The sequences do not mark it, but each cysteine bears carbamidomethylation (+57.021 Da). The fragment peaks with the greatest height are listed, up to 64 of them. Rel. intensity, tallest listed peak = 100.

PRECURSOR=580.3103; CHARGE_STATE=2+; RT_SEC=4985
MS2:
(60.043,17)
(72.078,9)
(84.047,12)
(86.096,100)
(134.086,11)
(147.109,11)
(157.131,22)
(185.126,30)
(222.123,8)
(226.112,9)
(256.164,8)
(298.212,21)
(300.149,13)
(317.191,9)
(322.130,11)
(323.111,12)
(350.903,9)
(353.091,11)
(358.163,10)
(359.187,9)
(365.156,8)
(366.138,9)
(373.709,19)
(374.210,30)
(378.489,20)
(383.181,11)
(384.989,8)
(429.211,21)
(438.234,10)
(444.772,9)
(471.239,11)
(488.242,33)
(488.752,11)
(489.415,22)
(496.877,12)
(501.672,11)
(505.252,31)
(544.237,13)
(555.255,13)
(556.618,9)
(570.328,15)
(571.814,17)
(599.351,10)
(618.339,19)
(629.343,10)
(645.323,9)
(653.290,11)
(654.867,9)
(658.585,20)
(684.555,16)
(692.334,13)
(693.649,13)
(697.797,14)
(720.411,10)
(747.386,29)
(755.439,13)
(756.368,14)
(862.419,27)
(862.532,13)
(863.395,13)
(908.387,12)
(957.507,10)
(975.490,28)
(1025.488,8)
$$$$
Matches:
1) ALLDELMGAAR: confident
Formula: C49H86N14O16S
Theoretical neutral mass: 1158.6067 Da
Share of listed intensity explained: 39%
Backbone bonds with an ion: 7 of 10
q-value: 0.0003
From protein: Luc7-like protein 3 (L484_001267, W9SDJ6)
Precursor neutral mass: 1158.606 Da
Order not fixed by the main ion series: A1-L2, A9-R11
Annotation: imm. L/I 86.096, y9++ 488.242, y5 505.252, b2 185.126, y4 374.210, y7 747.386, y9 975.490, y8 862.419, a2 157.131, b3 298.212, y6 618.339, int. LLDE 471.239, y3 317.191

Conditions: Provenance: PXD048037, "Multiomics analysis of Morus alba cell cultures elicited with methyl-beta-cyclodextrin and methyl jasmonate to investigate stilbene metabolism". In terms of species, the sample is from Morus alba. Lyophilized cells washed, phenol protein extraction, methanol/ammonium acetate precipitation, trypsin digestion, C18 cleanup; Agilent 1290 UHPLC with AdvanceBio Peptide mapping column, 3-40% ACN gradient, 6550 iFunnel Q-TOF, Auto MS/MS top 20, label-free. Experimental condition: material: suspension culture cells; extract: total protein, phenol extraction, tryptic digest. Peptides were produced with trypsin as the protease. Instrument: 6550 iFunnel Q-TOF LC/MS, CID.